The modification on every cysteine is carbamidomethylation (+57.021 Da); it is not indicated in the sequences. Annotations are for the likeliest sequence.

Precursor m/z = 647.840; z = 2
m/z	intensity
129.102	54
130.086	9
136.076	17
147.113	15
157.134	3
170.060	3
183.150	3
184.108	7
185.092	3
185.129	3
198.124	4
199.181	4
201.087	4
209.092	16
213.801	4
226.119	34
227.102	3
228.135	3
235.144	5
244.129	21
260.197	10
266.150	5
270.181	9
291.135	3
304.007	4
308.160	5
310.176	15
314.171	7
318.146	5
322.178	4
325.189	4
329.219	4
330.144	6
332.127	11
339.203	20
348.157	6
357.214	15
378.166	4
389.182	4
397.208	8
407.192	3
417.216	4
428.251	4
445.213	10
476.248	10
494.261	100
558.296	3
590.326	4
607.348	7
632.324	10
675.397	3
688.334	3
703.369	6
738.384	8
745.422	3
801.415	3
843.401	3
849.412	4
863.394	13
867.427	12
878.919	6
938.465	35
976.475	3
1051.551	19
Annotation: 147.113 = y1 +K | 310.176 = y2 +Y | 397.208 = y3 +S | 494.261 = y4 +P | 607.348 = y5 +I | 738.384 = y6 +M | 867.427 = y7 +E | 938.465 = y8 +A | 1051.551 = y9 +L | 590.326 = y10^2+ +K | 244.129 = b2 +DK | 357.214 = b3 +L | 428.251 = b4 +A | 688.334 = b6 +EM | 801.415 = b7 +I | 129.102 = y1-18 | 130.086 = y1-17 | 476.248 = y4-18 | 849.412 = y7-18 | 226.119 = b2-18 | 227.102 = b2-17 | 339.203 = b3-18 | 329.219 = a3 | 157.134 = internal LA-28 | 185.092 = internal PS | 185.129 = internal LA | 201.087 = internal AE | 314.171 = internal LAE | 330.144 = internal PSY-18 | 332.127 = internal AEM | 348.157 = internal PSY | 445.213 = internal LAEM | 136.076 = imm. Y
Matches:
1) DKLAEMIPSYK - high
Modified residues: none; Chemical formula: C58H95N13O18S; Bonds covered: 10 of 10; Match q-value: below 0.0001; From protein: Probable malate:quinone oxidoreductase (mqo, A0AAI8QH39); Organism: Helicobacter cinaedi; Measured neutral mass: 1293.665 Da

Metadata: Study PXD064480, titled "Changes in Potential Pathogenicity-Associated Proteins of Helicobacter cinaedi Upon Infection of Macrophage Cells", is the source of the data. The specimen is from Helicobacter cinaedi CCUG 18818 = ATCC BAA-847. Sample details: strain: ATCC BAA-847. Proteolysis: trypsin. Spectra from Q Exactive HF.